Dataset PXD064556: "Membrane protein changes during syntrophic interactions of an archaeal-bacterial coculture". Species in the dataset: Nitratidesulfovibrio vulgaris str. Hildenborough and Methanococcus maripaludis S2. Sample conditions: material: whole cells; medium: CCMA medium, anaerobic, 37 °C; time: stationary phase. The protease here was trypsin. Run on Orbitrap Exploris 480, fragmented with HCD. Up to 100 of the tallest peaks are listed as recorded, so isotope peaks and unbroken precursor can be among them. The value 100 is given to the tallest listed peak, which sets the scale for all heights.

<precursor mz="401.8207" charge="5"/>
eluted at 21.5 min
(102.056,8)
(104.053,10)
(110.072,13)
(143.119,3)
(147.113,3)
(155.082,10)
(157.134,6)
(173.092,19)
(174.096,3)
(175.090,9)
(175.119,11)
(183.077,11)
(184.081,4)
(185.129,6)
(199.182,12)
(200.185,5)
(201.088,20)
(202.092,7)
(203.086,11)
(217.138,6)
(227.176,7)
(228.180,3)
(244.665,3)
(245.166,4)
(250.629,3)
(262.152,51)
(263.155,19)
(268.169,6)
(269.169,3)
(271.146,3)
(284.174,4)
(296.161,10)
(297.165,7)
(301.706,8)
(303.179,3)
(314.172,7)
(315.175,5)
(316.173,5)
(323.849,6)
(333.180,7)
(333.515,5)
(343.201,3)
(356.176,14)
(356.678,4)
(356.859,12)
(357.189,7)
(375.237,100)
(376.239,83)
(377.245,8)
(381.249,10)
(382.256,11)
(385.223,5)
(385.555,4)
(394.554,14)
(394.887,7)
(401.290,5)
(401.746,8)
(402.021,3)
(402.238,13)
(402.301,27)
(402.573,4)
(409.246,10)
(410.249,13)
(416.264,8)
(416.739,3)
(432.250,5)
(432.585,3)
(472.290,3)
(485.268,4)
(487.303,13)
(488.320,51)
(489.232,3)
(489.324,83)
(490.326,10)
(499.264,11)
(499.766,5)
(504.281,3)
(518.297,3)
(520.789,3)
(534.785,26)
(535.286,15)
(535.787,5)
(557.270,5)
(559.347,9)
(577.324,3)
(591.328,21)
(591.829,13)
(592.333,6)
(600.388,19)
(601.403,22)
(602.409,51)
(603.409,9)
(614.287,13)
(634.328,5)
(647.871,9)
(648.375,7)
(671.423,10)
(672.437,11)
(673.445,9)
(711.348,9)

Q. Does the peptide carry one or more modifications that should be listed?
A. No, nothing to report.

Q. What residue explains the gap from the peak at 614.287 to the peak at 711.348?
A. The gap comes to 97.061. The residue that fits is proline (P), residue mass 97.053.

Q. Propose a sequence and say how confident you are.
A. RKEDAIFHALLPGGSEHK
Reliability: 0.99

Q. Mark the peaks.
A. 102.056 imm E; 110.072 imm H; 147.113 y1; 250.629 y4²⁺; 284.174 y2; 333.180 b8³⁺; 333.515 b8³⁺+i; 356.176 y7²⁺; 356.678 y7²⁺+i; 356.859 b9³⁺; 394.554 b10³⁺; 394.887 b10³⁺+i; 432.250 b11³⁺; 432.585 b11³⁺+i; 499.264 b8²⁺; 499.766 b8²⁺+i; 534.785 b9²⁺; 535.286 b9²⁺+i; 535.787 b9²⁺+2i; 557.270 y5; 591.328 b10²⁺; 591.829 b10²⁺+i; 592.333 b10²⁺+2i; 614.287 y6; 647.871 b11²⁺; 648.375 b11²⁺+i; 711.348 y7
Another precursor seems to contribute: MALALGAR [z=2] - 175.119 y1; 203.086 b2; 303.179 y3; 316.173 b3; 416.264 y4; 487.303 y5; 600.388 y6; 671.423 y7